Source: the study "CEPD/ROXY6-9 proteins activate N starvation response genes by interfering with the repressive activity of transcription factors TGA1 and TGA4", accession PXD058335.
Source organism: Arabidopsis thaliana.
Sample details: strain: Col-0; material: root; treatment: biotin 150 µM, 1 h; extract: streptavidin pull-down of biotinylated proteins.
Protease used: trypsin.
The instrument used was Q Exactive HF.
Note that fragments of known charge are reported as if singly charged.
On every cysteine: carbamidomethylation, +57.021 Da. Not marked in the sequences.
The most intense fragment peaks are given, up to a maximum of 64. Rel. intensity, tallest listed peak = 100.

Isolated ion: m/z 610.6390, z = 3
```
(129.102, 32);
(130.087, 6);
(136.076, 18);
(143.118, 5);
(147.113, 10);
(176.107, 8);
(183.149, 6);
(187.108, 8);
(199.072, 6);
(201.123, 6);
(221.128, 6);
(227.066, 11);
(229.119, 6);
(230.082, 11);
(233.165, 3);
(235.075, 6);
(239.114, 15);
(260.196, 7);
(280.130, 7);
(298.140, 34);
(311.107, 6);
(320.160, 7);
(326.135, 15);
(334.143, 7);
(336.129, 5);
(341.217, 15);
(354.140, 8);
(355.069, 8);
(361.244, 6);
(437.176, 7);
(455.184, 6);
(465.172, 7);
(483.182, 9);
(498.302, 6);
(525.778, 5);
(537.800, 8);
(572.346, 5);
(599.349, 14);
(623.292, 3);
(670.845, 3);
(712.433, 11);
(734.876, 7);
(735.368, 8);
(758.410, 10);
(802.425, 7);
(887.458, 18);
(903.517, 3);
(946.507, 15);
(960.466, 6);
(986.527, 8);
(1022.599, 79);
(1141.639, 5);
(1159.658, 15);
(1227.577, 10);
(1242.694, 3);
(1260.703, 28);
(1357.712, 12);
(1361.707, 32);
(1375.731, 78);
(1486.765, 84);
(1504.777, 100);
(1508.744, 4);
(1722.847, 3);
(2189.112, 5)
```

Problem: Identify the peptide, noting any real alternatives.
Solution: [-17.0265]-QDVEDTHPNVLTHTIK
Estimated confidence: 0.99
Runners-up: none close

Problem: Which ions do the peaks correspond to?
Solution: y1-H2O at 129.102 | y1-NH3 at 130.087 | y1 at 147.113 | a2 at 199.072 | int. VE-CO at 201.123 | b2 at 227.066 | int. VE at 229.119 | int. TH at 239.114 | y2 at 260.196 | a3 at 298.140 | b3 at 326.135 | int. DTH-H2O at 336.129 | int. DTH at 354.140 | y3 at 361.244 | int. EDTH at 483.182 | y4 at 498.302 | y5 at 599.349 | y6 at 712.433 | y14++ at 802.425 | y9 at 1022.599 | y10-H2O at 1141.639 | y10 at 1159.658 | y11-H2O at 1242.694 | y11 at 1260.703 | y12-H2O at 1357.712 | y12 at 1375.731 | y13-H2O at 1486.765 | y13 at 1504.777